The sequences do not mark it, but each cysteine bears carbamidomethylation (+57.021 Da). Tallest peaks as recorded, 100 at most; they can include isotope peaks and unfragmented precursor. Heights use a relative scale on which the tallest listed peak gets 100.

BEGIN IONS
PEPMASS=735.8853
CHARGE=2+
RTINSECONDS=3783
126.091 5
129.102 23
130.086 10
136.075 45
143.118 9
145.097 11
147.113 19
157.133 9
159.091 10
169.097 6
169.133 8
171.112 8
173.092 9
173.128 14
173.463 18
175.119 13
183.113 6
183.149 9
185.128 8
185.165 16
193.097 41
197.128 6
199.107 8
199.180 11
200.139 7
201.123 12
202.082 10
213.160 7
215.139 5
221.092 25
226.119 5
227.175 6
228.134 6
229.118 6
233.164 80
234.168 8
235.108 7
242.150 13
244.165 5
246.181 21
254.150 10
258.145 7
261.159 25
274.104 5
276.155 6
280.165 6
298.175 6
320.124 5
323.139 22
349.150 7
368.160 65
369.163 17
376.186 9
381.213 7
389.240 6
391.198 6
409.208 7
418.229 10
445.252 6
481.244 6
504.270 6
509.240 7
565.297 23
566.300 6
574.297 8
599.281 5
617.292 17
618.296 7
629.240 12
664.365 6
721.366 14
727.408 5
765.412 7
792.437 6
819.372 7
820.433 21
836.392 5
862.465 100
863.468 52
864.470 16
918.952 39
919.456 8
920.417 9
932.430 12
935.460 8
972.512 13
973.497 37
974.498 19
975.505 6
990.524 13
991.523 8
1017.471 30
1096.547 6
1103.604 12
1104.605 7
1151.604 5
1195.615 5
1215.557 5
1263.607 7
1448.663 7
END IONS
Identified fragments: 147.113: y1 +K | 246.181: y2 +V | 418.229: y4 +GD | 565.297: y5 +F | 664.365: y6 +V | 765.412: y7 +T | 862.465: y8 +P | 990.524: y9 +Q | 1103.604: y10 +I | 221.092: b2 +GY | 368.160: b3 +F | 481.244: b4 +I | 129.102: y1-H2O | 130.086: y1-NH3 | 972.512: y9-H2O | 973.497: y9-NH3 | 193.097: a2 | 280.165: internal PTV-H2O | 298.175: internal PTV | 320.124: internal FGD | 617.292: internal PTVFGD | 136.075: Imm-Y | 369.163: b3 isotope | 566.300: y5 isotope | 618.296: internal PTVFGD isotope | 863.468: y8 isotope | 864.470: y8 2nd isotope | 974.498: y9-NH3 isotope | 975.505: y9-NH3 2nd isotope | 991.523: y9 isotope | 1104.605: y10 isotope
Top candidate: GYFIQPTVFGDVK
Estimated confidence: confident, 99%
Next best: none in contention
Molecular formula: C71H103N15O19 | Theoretical neutral mass: 1469.7555 Da | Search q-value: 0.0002 | Order taken from the database: G1-Y2, G10-D11

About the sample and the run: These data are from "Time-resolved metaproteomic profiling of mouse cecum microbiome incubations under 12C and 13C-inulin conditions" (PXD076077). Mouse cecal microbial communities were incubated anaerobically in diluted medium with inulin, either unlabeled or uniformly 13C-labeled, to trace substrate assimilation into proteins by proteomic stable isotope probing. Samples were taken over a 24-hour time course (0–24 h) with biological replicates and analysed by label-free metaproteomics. Proteolysis: trypsin. Spectra were acquired by HCD fragmentation; the instrument was Orbitrap Fusion.